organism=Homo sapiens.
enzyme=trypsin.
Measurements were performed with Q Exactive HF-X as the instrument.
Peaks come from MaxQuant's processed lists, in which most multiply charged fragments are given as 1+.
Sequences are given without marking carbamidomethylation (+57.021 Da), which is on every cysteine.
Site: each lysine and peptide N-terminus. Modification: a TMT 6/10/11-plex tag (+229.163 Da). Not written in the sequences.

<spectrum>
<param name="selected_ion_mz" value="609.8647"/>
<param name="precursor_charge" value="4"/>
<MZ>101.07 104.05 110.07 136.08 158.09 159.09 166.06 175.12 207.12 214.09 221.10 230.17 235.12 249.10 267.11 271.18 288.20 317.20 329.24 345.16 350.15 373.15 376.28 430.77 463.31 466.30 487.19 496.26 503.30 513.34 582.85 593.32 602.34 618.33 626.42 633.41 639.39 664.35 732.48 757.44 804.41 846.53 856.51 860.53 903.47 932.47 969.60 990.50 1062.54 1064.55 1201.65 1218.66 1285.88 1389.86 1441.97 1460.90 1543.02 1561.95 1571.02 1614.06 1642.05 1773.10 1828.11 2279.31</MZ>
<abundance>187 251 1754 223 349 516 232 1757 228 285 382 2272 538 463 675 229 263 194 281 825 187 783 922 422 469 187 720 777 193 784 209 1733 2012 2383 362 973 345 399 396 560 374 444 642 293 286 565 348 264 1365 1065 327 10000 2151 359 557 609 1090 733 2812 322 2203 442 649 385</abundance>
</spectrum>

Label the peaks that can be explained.
175.12: y1, 496.26: y4, 593.32: y5, 664.35: y6, 1285.88: b5, 1441.97: b7, 1571.02: b8, 1642.05: b9, 1773.10: b10, 158.09: y1-NH3, 1543.02: a8, 1614.06: a9, 104.05: Imm-M, 110.07: Imm-H, 230.17: cleaved tag

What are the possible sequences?
KLKLDVGEAMAPPSHR (99%)

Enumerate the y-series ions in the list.
y1, y4, y5 and y6.

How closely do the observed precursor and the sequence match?
The m/z should be 609.8646 in theory, so the error is +0.2 ppm.

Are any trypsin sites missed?
2 altogether: after K1 and K3.

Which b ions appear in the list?
b5, b7, b8, b9 and b10.